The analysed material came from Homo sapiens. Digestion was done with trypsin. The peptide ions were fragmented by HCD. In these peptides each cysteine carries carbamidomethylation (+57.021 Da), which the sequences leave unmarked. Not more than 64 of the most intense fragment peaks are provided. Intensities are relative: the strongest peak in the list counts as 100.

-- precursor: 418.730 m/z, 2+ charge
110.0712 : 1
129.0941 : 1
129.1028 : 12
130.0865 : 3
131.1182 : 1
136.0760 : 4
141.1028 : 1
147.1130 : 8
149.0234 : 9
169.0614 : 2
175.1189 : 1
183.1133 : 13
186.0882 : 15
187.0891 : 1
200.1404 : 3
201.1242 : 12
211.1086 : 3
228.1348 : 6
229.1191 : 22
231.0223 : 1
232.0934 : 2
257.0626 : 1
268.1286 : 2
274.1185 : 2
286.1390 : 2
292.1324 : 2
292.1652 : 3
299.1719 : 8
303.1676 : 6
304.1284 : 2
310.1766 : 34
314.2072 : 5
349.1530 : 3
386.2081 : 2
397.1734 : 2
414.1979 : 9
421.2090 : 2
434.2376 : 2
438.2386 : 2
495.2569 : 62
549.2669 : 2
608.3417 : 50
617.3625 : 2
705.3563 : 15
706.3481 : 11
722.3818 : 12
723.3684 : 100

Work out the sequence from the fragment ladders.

The neutral mass calculated from the precursor m/z 418.730 and charge 2+ is 835.445 Da.

y ladder as read from the C-terminus, with water plus a proton (19.018) as the base:
y1 147.1130: +128.0952 = K
y2 310.1766: +163.0636 = Y
y3 438.2386: +128.0620 = Q
y4 495.2569: +57.0183 = G
y5 608.3417: +113.0848 = L/I
y6 723.3684: +115.0267 = perhaps D
Mass difference, last y ion to MH+: 113.08 = L/I

Putting the steps together: L(115.0267 Da)LGQYK. This is not a full sequence. Mass does not tell L from I, so L stands for either.

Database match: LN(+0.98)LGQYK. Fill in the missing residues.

N(+0.98) weighs 115.027, for the gap of 115.0267.
Its calculated mass is 835.444 Da, and the precursor gives 835.445.

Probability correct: 99%
Interpreted peaks: y1 (147.1130), y2 (310.1766), y3 (438.2386), y4 (495.2569), y5 (608.3417), y6 (723.3684), b2 (229.1191), y1-18 (129.1028), y1-17 (130.0865), y2-18 (292.1652), y3-17 (421.2090), y6-17 (706.3481), b2-18 (211.1086), a2 (201.1242), a3 (314.2072), int. GQ (186.0882), int. N(+0.98)LG (286.1390), int. QY (292.1324), int. LGQ (299.1719), int. GQY (349.1530), int. N(+0.98)LGQ (414.1979), immonium Y (136.0760), int. GQ+i (187.0891)